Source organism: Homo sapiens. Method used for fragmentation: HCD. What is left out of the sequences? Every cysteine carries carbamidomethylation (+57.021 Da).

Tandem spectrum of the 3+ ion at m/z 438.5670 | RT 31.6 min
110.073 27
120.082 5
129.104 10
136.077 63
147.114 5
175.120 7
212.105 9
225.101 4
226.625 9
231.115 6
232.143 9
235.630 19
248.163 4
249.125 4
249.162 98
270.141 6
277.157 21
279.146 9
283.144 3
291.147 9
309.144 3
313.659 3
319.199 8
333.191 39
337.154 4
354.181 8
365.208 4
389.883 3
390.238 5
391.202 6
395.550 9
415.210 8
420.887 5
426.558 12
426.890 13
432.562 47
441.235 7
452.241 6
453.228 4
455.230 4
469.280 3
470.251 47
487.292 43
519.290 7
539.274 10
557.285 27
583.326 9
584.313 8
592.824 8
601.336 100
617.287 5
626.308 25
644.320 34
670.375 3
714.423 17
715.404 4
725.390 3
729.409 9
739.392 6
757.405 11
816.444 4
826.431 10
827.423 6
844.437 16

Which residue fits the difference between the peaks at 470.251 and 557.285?
The residue mass of serine (S) is 87.032, which matches the gap of 87.034.

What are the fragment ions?
ion	m/z
y1 +K	147.114
y2 +W	333.191
y3 +H	470.251
y3 2+	235.630
y4 +S	557.285
y4 2+	279.146
y5 +L	670.375
y6 +S	757.405
b8	844.437
y1-H2O	129.104
y3-H2O	452.241
y3-NH3	453.228
y4-H2O	539.274
y4-H2O 2+	270.141
y6-H2O	739.392
b8-H2O	826.431
b8-NH3	827.423
p-H2O 3+	432.562
imm(H)	110.073

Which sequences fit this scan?
ARLESSLSHWK, fairly high

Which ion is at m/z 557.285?
The ion observed at m/z 557.285 is y4. It represents the last 4 residues (SHWK), charge 1+.

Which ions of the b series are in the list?
b8.

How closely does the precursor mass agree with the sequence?
Using the theoretical m/z of 438.5702, one obtains an error of -7.3 ppm.